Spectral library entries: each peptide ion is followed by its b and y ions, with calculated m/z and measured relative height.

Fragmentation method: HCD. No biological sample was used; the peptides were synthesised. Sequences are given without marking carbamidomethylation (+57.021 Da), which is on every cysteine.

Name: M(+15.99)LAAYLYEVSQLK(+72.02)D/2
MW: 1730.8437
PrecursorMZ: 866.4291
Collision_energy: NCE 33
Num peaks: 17
261.13 28 b_2
332.16 31 b_3
334.16 100 y_2
403.20 16 b_4
447.24 16 y_3
566.26 22 b_5
575.30 3 y_4
662.34 5 y_5
665.33 2 y_10++
679.35 24 b_6
842.41 13 b_7
971.45 23 b_8
1053.51 1 y_8
1070.52 10 b_9
1157.55 3 b_10
1285.61 2 b_11
1398.70 1 b_12

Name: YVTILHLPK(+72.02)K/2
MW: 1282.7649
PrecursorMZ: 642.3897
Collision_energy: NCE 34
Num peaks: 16
147.11 71 y_1
263.14 32 b_2
347.23 8 y_2
364.19 21 b_3
404.26 10 y_6++
444.28 100 y_3
477.27 6 b_4
511.32 22 y_8++
557.37 40 y_4
560.86 6 y_9++
569.34 5 b_9++
694.42 31 y_5
727.41 6 b_6
807.51 30 y_6
840.50 6 b_7
1021.64 49 y_8

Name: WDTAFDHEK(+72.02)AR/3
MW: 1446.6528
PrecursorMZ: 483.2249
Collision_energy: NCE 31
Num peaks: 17
175.12 20 y_1
246.16 17 y_2
302.11 17 b_2
356.69 41 y_5++
403.16 2 b_3
414.20 28 y_6++
446.27 29 y_3
487.74 46 y_7++
523.26 39 y_8++
573.78 62 y_9++
575.31 37 y_4
631.29 100 y_10++
637.28 4 b_10++
712.37 24 y_5
827.40 46 y_6
974.47 22 y_7
1045.51 9 y_8

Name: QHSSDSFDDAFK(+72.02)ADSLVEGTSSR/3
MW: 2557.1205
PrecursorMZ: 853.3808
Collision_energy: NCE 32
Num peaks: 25
175.12 78 y_1
349.18 41 y_3
353.16 4 b_3
450.23 6 y_4
507.25 67 y_5
510.19 3 b_9++
619.24 14 b_11++
636.29 57 y_6
661.33 7 y_12++
735.36 100 y_7
754.82 11 b_13++
770.39 2 y_14++
812.33 22 b_14++
848.45 7 y_8
885.41 4 y_16++
935.48 65 y_9
1050.51 85 y_10
1090.41 27 b_10
1103.49 8 y_20++
1105.48 6 b_20++
1121.54 58 y_11
1149.00 3 b_21++
1237.48 28 b_11
1321.66 13 y_12
1437.59 12 b_12